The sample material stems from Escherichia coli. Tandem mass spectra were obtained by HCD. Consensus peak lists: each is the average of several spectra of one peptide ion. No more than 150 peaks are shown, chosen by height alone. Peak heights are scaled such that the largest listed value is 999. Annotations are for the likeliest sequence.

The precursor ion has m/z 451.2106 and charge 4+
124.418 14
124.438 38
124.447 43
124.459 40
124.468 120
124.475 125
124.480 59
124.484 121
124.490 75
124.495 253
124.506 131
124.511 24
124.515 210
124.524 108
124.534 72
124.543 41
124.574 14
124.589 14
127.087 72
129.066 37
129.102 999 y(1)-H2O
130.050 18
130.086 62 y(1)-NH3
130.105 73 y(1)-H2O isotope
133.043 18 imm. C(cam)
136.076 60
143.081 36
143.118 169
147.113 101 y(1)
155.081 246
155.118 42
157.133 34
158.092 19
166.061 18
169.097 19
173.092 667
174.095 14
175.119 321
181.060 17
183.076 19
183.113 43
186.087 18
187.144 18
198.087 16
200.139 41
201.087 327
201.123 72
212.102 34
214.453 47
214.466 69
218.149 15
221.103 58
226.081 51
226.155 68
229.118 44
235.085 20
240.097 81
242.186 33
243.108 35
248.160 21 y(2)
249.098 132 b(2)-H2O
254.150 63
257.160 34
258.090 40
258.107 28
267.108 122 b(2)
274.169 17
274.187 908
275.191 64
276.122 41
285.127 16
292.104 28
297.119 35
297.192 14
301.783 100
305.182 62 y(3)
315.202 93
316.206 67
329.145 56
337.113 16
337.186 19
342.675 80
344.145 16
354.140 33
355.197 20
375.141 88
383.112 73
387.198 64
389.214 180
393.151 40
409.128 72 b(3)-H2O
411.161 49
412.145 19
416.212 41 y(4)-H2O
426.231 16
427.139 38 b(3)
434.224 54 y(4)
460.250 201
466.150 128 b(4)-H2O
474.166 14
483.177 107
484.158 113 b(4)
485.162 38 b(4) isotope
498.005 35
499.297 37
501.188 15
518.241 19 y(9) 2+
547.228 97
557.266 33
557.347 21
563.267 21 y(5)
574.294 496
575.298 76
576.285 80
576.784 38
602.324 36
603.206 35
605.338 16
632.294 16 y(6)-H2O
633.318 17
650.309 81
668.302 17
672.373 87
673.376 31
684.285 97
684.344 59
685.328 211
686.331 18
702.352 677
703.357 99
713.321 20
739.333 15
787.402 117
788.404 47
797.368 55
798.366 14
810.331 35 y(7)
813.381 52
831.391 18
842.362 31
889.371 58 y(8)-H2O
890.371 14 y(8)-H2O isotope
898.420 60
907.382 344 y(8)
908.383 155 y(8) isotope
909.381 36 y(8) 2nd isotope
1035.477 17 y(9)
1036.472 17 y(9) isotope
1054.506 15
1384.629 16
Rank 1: EHC[+57.0215]GIGIKPC[+57.0215]SEEGTK
Reliability: 90%
Modifications: carbamidomethylation on C3 and carbamidomethylation on C10
Molecular formula: C73H120N22O27S2
Theoretical neutral mass: 1800.8135 Da
Bond coverage: 11 of 15
From protein: Isocitrate dehydrogenase [NADP] (icd, P08200)
Residues: 192-207
Organism: Escherichia coli
Order not fixed by the main ion series: E1-H2, I5-I7, C10-S11